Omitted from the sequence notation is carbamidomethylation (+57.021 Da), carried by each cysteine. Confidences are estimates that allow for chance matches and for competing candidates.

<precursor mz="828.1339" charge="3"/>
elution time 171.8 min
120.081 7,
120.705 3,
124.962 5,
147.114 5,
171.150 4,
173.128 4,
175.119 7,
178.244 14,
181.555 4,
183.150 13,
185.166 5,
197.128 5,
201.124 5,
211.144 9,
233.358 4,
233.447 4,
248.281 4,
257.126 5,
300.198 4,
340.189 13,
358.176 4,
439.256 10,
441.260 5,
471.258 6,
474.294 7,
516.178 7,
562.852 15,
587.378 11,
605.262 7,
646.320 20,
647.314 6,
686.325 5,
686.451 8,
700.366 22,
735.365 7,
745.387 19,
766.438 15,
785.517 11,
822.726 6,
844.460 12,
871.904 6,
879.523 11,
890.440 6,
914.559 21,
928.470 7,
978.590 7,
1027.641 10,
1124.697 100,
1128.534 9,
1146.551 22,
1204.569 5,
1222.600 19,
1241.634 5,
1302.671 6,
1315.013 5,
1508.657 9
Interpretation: GAQLTAIM[Oxidation]ESGALVPLEVVLDLVK
Probability correct: 0.90
Not ruled out: -
Modified residues: oxidation on M8; Molecular formula: C111H192N26O35S; Theoretical neutral mass: 2481.3764 Da; Matched intensity: 49%; Bonds covered: 11 of 23; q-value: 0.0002; Protein match: Adenylate kinase isoenzyme 1 (F38B2.4, Q20140); Neutral mass: 2481.380 Da; Stretches of unproven order: G1-Q3, L4-T5, A6-A12, L13-V14, D21-V23
Annotated peaks: y(1) = 147.114, y(4) = 474.294, y(5) = 587.378, y(6) = 686.451, y(7) = 785.517, y(8) = 914.559, y(9) = 1027.641, y(10) = 1124.697, y(10)++ = 562.852, b(3) = 257.126, b(5) = 471.258, b(12) = 1146.551, b(12)-H2O = 1128.534, b(13)-H2O = 1241.634, internal PL-CO = 183.150, internal VP = 197.128, internal PL = 211.144, internal PLE = 340.189, internal VPLE = 439.256

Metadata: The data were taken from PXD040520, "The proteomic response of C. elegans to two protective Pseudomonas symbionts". Taxonomy: Caenorhabditis elegans. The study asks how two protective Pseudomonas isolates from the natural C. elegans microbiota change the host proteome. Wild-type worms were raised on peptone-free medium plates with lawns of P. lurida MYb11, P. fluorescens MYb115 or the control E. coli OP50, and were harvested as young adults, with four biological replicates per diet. The sample: material: whole body; genotype: wild type; treatment: Pseudomonas lurida MYb11; time: 12 h post L4 (young adult); medium: peptone-free medium plates. enzyme=trypsin. How were the spectra acquired? On Orbitrap Fusion Lumos, using HCD.